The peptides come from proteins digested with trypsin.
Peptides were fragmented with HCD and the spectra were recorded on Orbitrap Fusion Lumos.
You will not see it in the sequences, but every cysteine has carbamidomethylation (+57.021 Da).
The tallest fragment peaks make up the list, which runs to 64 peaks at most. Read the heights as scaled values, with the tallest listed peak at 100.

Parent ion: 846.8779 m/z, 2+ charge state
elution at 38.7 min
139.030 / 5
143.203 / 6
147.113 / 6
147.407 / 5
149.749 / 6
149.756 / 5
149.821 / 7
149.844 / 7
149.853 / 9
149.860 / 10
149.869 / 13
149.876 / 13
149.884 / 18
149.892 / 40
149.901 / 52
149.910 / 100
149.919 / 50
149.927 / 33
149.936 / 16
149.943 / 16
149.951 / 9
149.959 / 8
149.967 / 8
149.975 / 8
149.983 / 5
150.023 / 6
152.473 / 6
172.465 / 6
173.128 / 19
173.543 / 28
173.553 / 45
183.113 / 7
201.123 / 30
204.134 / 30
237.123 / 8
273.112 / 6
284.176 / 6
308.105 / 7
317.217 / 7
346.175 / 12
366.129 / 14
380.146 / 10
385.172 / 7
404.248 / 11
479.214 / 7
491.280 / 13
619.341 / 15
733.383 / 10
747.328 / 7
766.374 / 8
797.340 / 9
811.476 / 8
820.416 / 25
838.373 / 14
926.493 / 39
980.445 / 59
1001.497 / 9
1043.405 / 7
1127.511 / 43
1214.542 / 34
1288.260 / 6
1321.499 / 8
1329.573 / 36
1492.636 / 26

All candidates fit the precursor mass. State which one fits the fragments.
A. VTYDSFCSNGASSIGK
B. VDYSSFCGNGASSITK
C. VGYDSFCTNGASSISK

A, sequence VTYDSFCSNGASSIGK.

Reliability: 99%
Interpreted peaks: 147.113 y1 | 173.128 a2 | 183.113 b2-H2O | 201.123 b2 | 204.134 y2 | 317.217 y3 | 346.175 b3-H2O | 366.129 internal YDS | 380.146 internal TYD | 404.248 y4 | 479.214 b4 | 491.280 y5 | 619.341 y7 | 733.383 y8 | 797.340 y15 2+ | 820.416 y9 | 838.373 precursor-NH3 2+ | 980.445 y10 | 1127.511 y11 | 1214.542 y12 | 1329.573 y13 | 1492.636 y14